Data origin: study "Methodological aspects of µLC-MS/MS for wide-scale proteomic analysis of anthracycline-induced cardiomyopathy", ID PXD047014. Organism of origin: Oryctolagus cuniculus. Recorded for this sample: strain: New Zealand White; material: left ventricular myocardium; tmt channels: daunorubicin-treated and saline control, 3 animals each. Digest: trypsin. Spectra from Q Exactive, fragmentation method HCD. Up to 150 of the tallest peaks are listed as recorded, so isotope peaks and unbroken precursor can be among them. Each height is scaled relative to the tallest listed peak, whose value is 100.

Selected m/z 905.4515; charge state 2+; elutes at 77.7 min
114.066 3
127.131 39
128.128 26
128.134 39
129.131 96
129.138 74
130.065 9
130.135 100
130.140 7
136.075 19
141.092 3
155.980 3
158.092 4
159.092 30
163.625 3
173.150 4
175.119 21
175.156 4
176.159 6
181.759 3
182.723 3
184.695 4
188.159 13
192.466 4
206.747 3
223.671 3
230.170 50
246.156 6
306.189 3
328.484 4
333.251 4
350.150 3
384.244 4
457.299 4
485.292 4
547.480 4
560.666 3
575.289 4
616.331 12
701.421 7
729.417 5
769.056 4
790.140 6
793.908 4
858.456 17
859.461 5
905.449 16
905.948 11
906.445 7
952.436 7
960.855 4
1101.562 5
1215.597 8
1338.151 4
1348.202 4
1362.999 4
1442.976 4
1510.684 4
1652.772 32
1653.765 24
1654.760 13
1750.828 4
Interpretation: [+229.1629]-PGTMIEWGNYWAR
Certainty: 99%
Alternative assignments: none
Elemental formula: C81[13C]4H121N20[15N]O21S
Precursor error: +0.7 ppm
From protein: Nipsnap homolog 2 (NIPSNAP2, G1SG31)
Location: 186-198
Organism: Oryctolagus cuniculus
Observed mass: 1808.888 Da
Residues whose order the peaks leave open: P1-G2, W7-G8, Y10-W11
Interpreted peaks:
175.119 y1
246.156 y2
952.436 y7
384.244 b2
485.292 b3
616.331 b4
729.417 b5
858.456 b6
1101.562 b8
1215.597 b9
158.092 y1-NH3
457.299 a3
701.421 a5
905.449 precursor²⁺
350.150 int YW
136.075 Y immonium
159.092 W immonium
230.170 cleaved tag
127.131 reporter
128.128 reporter
128.134 reporter
129.131 reporter
129.138 reporter
130.135 reporter
130.140 reporter
859.461 b6 13C
905.948 precursor²⁺ 13C
906.445 precursor²⁺ 13C2